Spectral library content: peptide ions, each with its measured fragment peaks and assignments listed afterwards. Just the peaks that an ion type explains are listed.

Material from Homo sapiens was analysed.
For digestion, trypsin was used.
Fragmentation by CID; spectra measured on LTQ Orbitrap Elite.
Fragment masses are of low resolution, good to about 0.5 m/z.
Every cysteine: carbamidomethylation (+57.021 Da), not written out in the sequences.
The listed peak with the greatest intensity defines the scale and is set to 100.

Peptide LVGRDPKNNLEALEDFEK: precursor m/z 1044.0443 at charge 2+
1665.93 (17.4) [b15 iso1]
1664.91 (23.3) [b15]
1550.81 (12.9) [b14 iso1]
1549.79 (12.2) [b14]
1547.78 (50.5) [y13 iso1]
1546.80 (84.5) [y13]
1528.82 (16.0) [y13-H2O]
1307.78 (9.8) [b12]
1237.79 (12.3) [b11 iso1]
1236.78 (23.3) [b11]
1219.68 (5.0) [b11-NH3]
1208.70 (10.0) [a11]
1207.70 (9.2) [y10]
1190.64 (5.6) [y10-NH3]
1107.70 (20.8) [b10]
1079.69 (7.0) [a10]
980.31 (51.8) [y8]
962.46 (22.5) [y8-H2O]
852.40 (9.5) [y7 iso1]
851.43 (15.2) [y7]
780.36 (6.3) [y6]
773.83 (8.2) [y13^2]
766.54 (10.2) [b7]
542.30 (8.0) [b5 iso1]
541.30 (100.0) [b5]
538.23 (16.7) [y4]
423.21 (10.0) [y3]
Est. probability: 99%

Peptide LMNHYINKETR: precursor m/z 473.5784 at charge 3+
923.60 (3.6) [y7]
886.52 (2.6) [b7]
772.55 (5.7) [b6]
760.61 (7.4) [y6]
660.37 (2.5) [b5 iso1]
659.39 (8.4) [b5]
653.33 (33.1) [y10^2]
648.34 (3.3) [y5 iso1]
647.53 (7.7) [y5]
588.02 (100.0) [y9^2]
530.87 (28.0) [y8^2]
496.24 (5.4) [b4]
406.32 (2.9) [y3 iso1]
405.21 (18.2) [y3]
392.37 (29.4) [y9^3]
386.53 (15.0) [b6^2 or y9-H2O^3]
360.12 (1.6) [b3 iso1]
359.22 (4.7) [b3]
276.16 (11.0) [y2]
217.14 (15.7) [a2]
Est. probability: 99%

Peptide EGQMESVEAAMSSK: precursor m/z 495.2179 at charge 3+
1032.67 (21.0) [b10]
961.50 (11.3) [b9]
890.62 (59.7) [b8]
723.45 (100.0) [y7]
663.44 (7.9) [b6 iso1]
662.32 (13.9) [b6]
625.85 (13.5) [b12^2]
594.31 (91.6) [y6]
585.35 (92.1) [y11^2]
575.40 (11.2) [b5]
557.40 (12.6) [b5-H2O]
523.32 (36.5) [y5]
455.37 (13.9) [y9^2]
453.36 (7.6) [y4 iso1]
452.43 (31.1) [y4]
446.30 (17.3) [b4]
445.56 (41.1) [b8^2]
436.70 (37.8) [b8-H2O^2]
434.30 (17.0) [y4-H2O]
428.26 (8.2) [b4-H2O]
381.35 (4.9) [b7^2]
372.27 (18.5) [b7-H2O^2]
362.38 (5.4) [y7^2]
321.41 (29.6) [y3]
315.21 (6.5) [b3]
234.21 (6.6) [y2]
Est. probability: 99%